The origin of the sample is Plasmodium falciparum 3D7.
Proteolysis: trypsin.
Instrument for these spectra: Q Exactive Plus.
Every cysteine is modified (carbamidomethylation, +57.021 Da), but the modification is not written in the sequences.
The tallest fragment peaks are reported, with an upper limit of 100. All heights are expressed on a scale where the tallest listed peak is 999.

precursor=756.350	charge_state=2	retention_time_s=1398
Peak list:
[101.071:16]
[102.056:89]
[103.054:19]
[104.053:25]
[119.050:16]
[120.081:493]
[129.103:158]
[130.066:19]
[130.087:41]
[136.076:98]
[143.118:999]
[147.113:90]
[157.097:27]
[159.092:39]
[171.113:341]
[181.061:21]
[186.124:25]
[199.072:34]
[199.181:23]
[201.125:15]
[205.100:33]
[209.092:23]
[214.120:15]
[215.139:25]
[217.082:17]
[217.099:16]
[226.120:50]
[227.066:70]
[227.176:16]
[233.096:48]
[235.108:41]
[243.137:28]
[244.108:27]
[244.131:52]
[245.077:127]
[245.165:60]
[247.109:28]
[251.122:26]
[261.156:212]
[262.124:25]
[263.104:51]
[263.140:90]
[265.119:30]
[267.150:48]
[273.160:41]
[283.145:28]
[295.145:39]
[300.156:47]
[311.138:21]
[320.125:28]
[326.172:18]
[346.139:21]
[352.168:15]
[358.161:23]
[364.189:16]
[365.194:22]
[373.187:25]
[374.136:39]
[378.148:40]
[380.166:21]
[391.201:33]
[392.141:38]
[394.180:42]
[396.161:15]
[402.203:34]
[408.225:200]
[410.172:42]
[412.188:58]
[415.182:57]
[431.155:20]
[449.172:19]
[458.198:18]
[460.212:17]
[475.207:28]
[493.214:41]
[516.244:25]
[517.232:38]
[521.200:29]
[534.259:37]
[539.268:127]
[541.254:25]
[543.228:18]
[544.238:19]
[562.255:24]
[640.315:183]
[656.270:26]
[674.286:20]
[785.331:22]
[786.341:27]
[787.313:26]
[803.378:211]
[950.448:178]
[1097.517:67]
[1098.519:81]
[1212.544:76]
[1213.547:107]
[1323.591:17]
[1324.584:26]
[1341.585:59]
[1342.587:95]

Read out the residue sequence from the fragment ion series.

Converting the precursor at m/z 756.350 (2+) to neutral mass gives 1510.685 Da.

The y ions, taken from the C-terminus, build up from water plus a proton (19.018):
y1 147.113: +128.095 = K
y2 261.156: +114.043 = N
y3 408.225: +147.069 = F
y4 539.268: +131.043 = M
y5 640.315: +101.047 = T
y6 803.378: +163.063 = Y
y7 950.448: +147.070 = F
y8 1097.517: +147.069 = F
y9 1212.544: +115.027 = D
y10 1341.585: +129.041 = E
What is left from the last y ion to MH+: 170.11 = tentatively A + V, or G + L/I, order unknown

Start at 1.007 (a proton) and follow the b series from the N-terminus:
b2 171.113: +170.106 = tentatively A + V, or G + L/I, order unknown
b3 300.156: +129.043 = E
b4 415.182: +115.026 = D
b5 562.255: +147.073 = F

Reading, N- to C-terminus: {170.106}EDFFYTMFNK (unresolved stretches are given as masses).

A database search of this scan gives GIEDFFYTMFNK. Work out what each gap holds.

170.106 = GI (calculated 170.106)
Total: 1510.680 Da calculated, 1510.685 Da from the precursor.

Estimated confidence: high
Peaks accounted for:
- 147.113: y1
- 261.156: y2
- 408.225: y3
- 539.268: y4
- 640.315: y5
- 803.378: y6
- 950.448: y7
- 1097.517: y8
- 1212.544: y9
- 1341.585: y10
- 171.113: b2
- 300.156: b3
- 415.182: b4
- 562.255: b5
- 129.103: y1-H2O
- 130.087: y1-NH3
- 244.131: y2-NH3
- 391.201: y3-NH3
- 544.238: b5-H2O
- 143.118: a2
- 534.259: a5
- 205.100: TM-CO internal
- 215.139: IE-CO internal
- 217.082: ED-CO internal
- 227.066: ED-H2O internal
- 233.096: TM internal
- 235.108: DF-CO internal
- 243.137: IE internal
- 245.077: ED internal
- 247.109: YT-H2O internal
- 263.104: DF internal
- 265.119: YT internal
- 267.150: FF-CO internal
- 283.145: FY-CO internal
- 295.145: FF internal
- 311.138: FY internal
- 358.161: IED internal
- 378.148: YTM-H2O internal
- 380.166: TMF internal
- 394.180: FYT-H2O internal
- 396.161: YTM internal
- 410.172: DFF internal
- 412.188: FYT internal
- 543.228: FYTM internal
- 102.056: imm(E)
- 104.053: imm(M)
- 120.081: imm(F)
- 136.076: imm(Y)
- 1098.519: y8+i
- 1213.547: y9+i
- 1342.587: y10+i